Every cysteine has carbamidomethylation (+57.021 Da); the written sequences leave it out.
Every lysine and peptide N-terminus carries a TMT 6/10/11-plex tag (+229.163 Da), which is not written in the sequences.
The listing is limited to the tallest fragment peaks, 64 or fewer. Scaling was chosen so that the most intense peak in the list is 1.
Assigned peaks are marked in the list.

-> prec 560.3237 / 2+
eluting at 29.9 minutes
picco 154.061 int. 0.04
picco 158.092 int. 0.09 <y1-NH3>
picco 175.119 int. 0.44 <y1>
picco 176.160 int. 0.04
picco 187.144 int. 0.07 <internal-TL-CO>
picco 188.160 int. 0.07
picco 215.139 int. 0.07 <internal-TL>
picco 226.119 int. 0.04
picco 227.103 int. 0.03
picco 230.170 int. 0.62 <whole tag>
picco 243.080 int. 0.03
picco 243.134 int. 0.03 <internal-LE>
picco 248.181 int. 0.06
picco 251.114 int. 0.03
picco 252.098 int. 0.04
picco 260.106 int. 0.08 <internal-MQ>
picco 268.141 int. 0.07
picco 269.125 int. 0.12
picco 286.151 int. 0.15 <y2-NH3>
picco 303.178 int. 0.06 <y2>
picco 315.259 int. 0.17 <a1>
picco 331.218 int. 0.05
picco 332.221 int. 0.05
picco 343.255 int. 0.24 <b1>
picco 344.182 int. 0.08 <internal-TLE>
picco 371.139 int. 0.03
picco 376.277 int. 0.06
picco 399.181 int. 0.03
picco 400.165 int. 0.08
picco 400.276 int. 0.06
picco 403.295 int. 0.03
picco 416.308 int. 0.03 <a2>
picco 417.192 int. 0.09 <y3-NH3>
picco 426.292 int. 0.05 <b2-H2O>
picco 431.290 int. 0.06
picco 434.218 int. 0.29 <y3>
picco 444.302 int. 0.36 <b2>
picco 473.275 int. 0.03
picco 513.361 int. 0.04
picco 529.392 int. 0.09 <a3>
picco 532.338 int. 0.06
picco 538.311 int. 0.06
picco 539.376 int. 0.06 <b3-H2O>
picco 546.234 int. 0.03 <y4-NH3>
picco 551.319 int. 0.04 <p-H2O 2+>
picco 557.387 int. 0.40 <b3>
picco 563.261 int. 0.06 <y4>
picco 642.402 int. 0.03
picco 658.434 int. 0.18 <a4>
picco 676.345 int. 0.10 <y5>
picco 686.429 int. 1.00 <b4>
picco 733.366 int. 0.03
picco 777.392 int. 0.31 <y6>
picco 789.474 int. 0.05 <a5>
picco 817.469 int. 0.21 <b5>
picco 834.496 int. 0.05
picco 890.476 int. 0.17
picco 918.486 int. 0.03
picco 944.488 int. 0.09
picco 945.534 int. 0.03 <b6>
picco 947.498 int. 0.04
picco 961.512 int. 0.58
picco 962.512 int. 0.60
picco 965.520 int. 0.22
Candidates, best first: {"LTLEMQR": "99%"}
Elemental formula: C45[13C]4H87N12[15N]O14S | Calculated mass: 1118.6321 Da | Error: +0.7 ppm | Bonds covered: 6 of 6 | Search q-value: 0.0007

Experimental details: Derived from Rattus norvegicus. Experimental condition: material: whole brain. The protease used was trypsin. MS/MS on Orbitrap Fusion, fragmentation by HCD.